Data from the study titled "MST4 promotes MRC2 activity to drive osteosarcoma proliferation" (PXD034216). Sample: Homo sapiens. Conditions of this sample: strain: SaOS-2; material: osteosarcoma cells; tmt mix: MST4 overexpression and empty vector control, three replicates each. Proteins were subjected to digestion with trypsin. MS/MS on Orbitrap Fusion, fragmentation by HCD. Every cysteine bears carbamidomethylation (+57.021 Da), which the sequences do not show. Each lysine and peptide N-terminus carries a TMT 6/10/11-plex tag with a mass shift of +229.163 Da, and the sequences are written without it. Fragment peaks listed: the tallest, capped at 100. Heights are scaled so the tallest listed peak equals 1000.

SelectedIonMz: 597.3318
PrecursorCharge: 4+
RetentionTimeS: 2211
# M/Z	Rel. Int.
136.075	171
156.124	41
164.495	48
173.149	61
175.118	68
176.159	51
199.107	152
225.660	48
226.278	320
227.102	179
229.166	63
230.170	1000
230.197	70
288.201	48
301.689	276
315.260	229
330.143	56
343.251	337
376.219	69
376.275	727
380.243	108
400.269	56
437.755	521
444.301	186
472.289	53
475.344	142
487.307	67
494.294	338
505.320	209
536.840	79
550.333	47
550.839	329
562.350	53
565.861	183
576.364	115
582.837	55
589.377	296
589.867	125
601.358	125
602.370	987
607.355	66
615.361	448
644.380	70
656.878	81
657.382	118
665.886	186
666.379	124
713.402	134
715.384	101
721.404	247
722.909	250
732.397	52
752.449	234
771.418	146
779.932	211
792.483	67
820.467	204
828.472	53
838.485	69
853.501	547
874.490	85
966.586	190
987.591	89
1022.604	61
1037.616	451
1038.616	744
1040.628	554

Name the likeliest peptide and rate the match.
#1 KGDDLLETNNPEPEK | 0.99

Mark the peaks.
- y1, 376.275
- y2, 505.320
- y3, 602.370
- y3++, 301.689
- y5, 828.472
- b3++, 380.243
- b4, 874.490
- b4++, 437.755
- b5, 987.591
- b5++, 494.294
- b6++, 550.839
- b7++, 615.361
- b8++, 665.886
- b9++, 722.909
- b10++, 779.932
- y2-H2O, 487.307
- y4-H2O, 713.402
- b8-H2O++, 656.878
- b8-NH3++, 657.382
- b10-NH3++, 771.418
- internal-TNN, 330.143
- tag ion, 230.170

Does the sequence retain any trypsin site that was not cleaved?
After K1; 1 in total.

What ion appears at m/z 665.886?
m/z 665.886 is b8++: the first 8 residues (KGDDLLET), charge 2+.